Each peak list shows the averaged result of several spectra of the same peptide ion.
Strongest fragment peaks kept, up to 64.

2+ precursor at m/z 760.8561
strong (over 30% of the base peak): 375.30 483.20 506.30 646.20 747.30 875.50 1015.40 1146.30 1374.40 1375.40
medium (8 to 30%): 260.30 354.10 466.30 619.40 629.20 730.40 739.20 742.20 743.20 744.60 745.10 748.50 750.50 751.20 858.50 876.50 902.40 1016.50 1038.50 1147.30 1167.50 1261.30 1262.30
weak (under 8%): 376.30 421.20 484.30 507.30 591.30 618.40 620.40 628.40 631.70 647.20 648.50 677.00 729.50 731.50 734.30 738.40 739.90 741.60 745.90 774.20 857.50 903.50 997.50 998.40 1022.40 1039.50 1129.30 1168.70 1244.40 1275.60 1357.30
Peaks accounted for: y2 (260.30), y3 (375.30), y4 (506.30), y5 (619.40), y6 (747.30), y7 (875.50), y8 (1038.50), y9 (1167.50), y10 2+ (648.50), b3 (354.10), b4 (483.20), b5 (646.20), b6 (774.20), b7 (902.40), b8 (1015.40), b9 (1146.30), b10 (1261.30), b11 (1374.40), y6-H2O (729.50), y6-NH3 (730.40), y7-H2O (857.50), y7-NH3 (858.50), b4-NH3 (466.30), b5-H2O (628.40), b5-NH3 (629.20), b8-H2O (997.50), b9-NH3 (1129.30), b10-NH3 (1244.40), a5 (618.40), y3 iso1 (376.30), b4 iso1 (484.30), y4 iso1 (507.30), y5 iso1 (620.40), b5 iso1 (647.20), y6-NH3 iso1 (731.50), y7 iso1 (876.50), b7 iso1 (903.50), b8 iso1 (1016.50), y8 iso1 (1039.50), b9 iso1 (1147.30), y9 iso1 (1168.70), b10 iso1 (1262.30), b11 iso1 (1375.40)
Call: Q[-17.0265]NQEYQQLMDIK (very high)
Modified residues: cyclisation to pyroglutamate on Q1 | Chemical formula: C65H101N17O23S | Share of listed intensity explained: 84% | Organism: Rattus norvegicus

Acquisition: The specimen is from Rattus norvegicus. The technique used to fragment the peptides was CID. Low-resolution MS/MS; allow 0.5 m/z on fragment masses.